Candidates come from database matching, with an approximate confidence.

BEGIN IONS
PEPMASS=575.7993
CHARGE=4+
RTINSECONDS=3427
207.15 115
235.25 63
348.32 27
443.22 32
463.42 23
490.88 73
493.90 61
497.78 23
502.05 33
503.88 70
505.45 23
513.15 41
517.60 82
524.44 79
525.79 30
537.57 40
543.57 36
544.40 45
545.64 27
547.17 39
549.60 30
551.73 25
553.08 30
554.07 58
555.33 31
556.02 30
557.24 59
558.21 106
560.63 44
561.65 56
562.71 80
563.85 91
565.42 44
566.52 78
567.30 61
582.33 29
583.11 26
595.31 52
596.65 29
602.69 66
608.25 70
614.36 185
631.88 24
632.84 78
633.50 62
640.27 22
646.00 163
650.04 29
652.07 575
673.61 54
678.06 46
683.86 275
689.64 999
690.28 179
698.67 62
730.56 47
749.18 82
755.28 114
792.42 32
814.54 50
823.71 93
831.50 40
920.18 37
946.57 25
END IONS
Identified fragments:
y8: 831.50
y9 +D: 946.57
y14(2+): 755.28
y15(2+) +H: 823.71
y17(3+) +GH: 614.36
y18(3+) +I: 652.07
y19(3+) +I: 689.64
b2 +SF: 235.25
b3 +I: 348.32
b7: 792.42
a2: 207.15
y18-H2O(3+) or y18-NH3(3+): 646.00
Rank 1: SFIIGHHPLNTHDTGPLSTQK (prob. 0.99)
Modifications: none; Formula: C102H158N30O31; Calculated mass: 2299.1709 Da; Explained intensity: 46%; Cleavages seen: 7 of 20; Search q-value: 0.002; Protein match: Nucleoporin NUP157 (NUP157, P40064); Protein positions: 467-487; Organism: Saccharomyces cerevisiae; Precursor neutral mass: 2299.168 Da; Residues whose order the peaks leave open: S1-F2, G5-H6, P8-H12, T14-K21

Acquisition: Sample: Saccharomyces cerevisiae. The study looks for older proteins that are asymmetrically kept by budding yeast mother cells during division. Cells were synchronized in G1 with alpha-factor mating pheromone, then grown through one cycle while newly made proteins were labelled with a stable isotope amino acid. Mother and daughter cells were then separated and analysed in three datasets, each split into fractions. The sample: material: mother cells; treatment: alpha-factor synchronization; time: one cell cycle after G1 release; fraction: fraction 16. Proteolytic enzyme: trypsin. Instrument = LTQ Orbitrap. The fragment scans are low resolution (about ±0.5 m/z).